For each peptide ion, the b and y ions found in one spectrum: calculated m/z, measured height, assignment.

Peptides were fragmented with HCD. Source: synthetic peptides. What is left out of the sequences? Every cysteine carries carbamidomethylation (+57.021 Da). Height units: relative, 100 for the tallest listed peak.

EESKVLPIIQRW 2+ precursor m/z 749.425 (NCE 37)
205.097 1 = y(1)
259.092 6 = b(2)
346.124 3 = b(3)
361.198 3 = y(2)
406.742 1 = y(6)(2+)
463.285 1 = y(7)(2+)
474.219 4 = b(4)
489.257 4 = y(3)
573.288 15 = b(5)
576.866 1 = y(9)(2+)
602.341 5 = y(4)
620.382 1 = y(10)(2+)
647.380 1 = b(11)(2+)
686.372 5 = b(6)
715.425 3 = y(5)
812.478 100 = y(6)
896.509 1 = b(8)
925.562 53 = y(7)
1024.630 34 = y(8)
1152.725 3 = y(9)
1239.757 5 = y(10)

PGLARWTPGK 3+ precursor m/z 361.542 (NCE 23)
147.113 9 = y(1)
151.097 1 = y(3)(2+)
155.081 7 = b(2)
204.134 3 = y(2)
248.156 2 = b(5)(2+)
268.166 2 = b(3)
301.187 13 = y(3)
339.203 1 = b(4)
341.195 1 = b(6)(2+)
372.711 1 = y(6)(2+)
391.719 10 = b(7)(2+)
402.235 1 = y(4)
408.230 6 = y(7)(2+)
440.245 1 = b(8)(2+)
464.772 16 = y(8)(2+)
468.756 11 = b(9)(2+)
493.283 100 = y(9)(2+)
495.304 1 = b(5)
588.314 1 = y(5)
681.383 1 = b(6)
782.431 4 = b(7)
815.452 1 = y(7)

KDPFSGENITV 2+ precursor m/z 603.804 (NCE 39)
118.086 27 = y(1)
219.134 100 = y(2)
244.129 29 = b(2)
341.182 3 = b(3)
438.198 4 = b(8)(2+)
488.250 16 = b(4)
494.740 1 = b(9)(2+)
545.264 1 = b(10)(2+)
575.282 13 = b(5)
761.346 33 = b(7)
875.389 82 = b(8)
988.473 15 = b(9)
1089.521 2 = b(10)

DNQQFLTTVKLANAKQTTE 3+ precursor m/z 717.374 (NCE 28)
148.060 76 = y(1)
230.077 40 = b(2)
249.108 32 = y(2)
358.136 29 = b(3)
486.194 13 = b(4)
552.306 22 = y(10)(2+)
601.841 14 = y(11)(2+)
633.263 11 = b(5)
652.364 32 = y(12)(2+)
702.888 79 = y(13)(2+)
759.430 81 = y(14)(2+)
791.389 30 = y(7)
832.965 100 = y(15)(2+)
862.427 39 = y(8)
896.994 56 = y(16)(2+)
961.023 28 = y(17)(2+)
975.511 22 = y(9)
1103.605 16 = y(10)